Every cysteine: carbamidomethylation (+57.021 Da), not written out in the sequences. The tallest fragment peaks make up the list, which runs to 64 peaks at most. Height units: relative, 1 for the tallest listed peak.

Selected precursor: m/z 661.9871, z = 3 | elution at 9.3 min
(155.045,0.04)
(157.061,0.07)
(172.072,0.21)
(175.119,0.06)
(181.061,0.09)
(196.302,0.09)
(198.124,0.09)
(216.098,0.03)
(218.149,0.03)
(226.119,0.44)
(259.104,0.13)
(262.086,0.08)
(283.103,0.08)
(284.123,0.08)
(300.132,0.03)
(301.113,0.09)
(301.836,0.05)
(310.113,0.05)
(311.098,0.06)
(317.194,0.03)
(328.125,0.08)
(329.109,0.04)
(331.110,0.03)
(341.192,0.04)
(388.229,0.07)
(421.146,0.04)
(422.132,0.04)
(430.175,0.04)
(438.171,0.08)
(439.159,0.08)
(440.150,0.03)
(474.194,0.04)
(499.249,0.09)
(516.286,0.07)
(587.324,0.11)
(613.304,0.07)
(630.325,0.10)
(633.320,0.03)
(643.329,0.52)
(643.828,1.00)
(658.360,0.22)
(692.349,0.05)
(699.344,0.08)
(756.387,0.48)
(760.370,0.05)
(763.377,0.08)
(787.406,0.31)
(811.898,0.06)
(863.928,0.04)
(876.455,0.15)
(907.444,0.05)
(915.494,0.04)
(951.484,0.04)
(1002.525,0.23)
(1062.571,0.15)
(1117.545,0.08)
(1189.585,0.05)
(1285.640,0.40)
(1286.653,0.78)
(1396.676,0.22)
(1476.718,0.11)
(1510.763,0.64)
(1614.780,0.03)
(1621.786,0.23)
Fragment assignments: 175.119 y1; 317.194 y3; 388.229 y4; 516.286 y5; 587.324 y6; 658.360 y7; 787.406 y8; 915.494 y9; 1002.525 y10; 1117.545 y11; 1285.640 y13; 643.329 y13++; 1510.763 y15; 172.072 b2; 259.104 b3; 474.194 b5; 1396.676 y14-NH3; 1621.786 y16-NH3; 155.045 b2-NH3; 328.125 b4-H2O; 329.109 b4-NH3; 198.124 internal QP-CO; 216.098 internal SQ; 226.119 internal QP; 284.123 internal PAD; 499.249 internal PADSK
Possible identities:
#1 GNSSQPQPADSKEAAQAAAR (secure)
Share of listed intensity explained: 50%
Backbone bonds with an ion: 14 of 19
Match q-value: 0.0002

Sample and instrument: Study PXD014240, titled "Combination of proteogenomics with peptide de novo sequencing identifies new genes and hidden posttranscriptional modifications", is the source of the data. The biological source of the sample is Sordaria macrospora. Sample details: strain: R19027 (wild type); genotype: wild type; genome: PRJNA391581; material: mycelium; time: 7 days; medium: BMM liquid medium; method: trypsin digestion, pH 8. Digested with trypsin.